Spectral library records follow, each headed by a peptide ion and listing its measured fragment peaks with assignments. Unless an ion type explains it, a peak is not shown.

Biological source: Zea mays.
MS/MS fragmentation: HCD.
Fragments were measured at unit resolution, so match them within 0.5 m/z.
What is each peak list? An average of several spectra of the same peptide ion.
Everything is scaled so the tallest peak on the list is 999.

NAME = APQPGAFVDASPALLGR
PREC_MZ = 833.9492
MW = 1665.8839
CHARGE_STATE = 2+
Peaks
141.15 <169> "a2" | 169.14 <156> "b2" | 175.14 <115> "y1" | 232.12 <77> "y2" | 279.18 <123> "b3-H2O" | 297.21 <156> "b3" | 328.36 <73> "y3-NH3" | 345.32 <206> "y3"
626.52 <214> "y6" | 686.19 <529> "y14^2" | 713.52 <189> "y7" | 714.50 <104> "y7 isotope" | 741.16 <324> "y15-H2O^2" | 784.57 <523> "y8" | 785.63 <212> "y8 isotope" | 899.62 <528> "y9"
900.61 <276> "y9 isotope" | 998.62 <371> "y10" | 999.67 <256> "y10 isotope" | 1145.69 <305> "y11" | 1216.74 <76> "y12" | 1273.73 <176> "y13" | 1274.74 <109> "y13 isotope" | 1370.81 <999> "y14"
1371.80 <874> "y14 isotope"
//
Chance of being right: 0.99

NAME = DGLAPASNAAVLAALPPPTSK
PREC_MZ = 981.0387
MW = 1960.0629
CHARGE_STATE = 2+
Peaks
529.40 <208> "y5" | 612.41 <42> "b7" | 626.47 <999> "y6" | 627.44 <330> "y6 isotope" | 739.52 <103> "y7" | 810.57 <66> "y8" | 881.61 <102> "y9" | 882.59 <51> "y9 isotope"
967.59 <31> "b11" | 994.67 <129> "y10" | 995.67 <75> "y10 isotope" | 1093.74 <71> "y11" | 1164.76 <73> "y12" | 1165.78 <49> "y12 isotope" | 1235.84 <35> "y13" | 1436.89 <27> "y15"
1605.01 <63> "y17"
//
Chance of being right: 0.99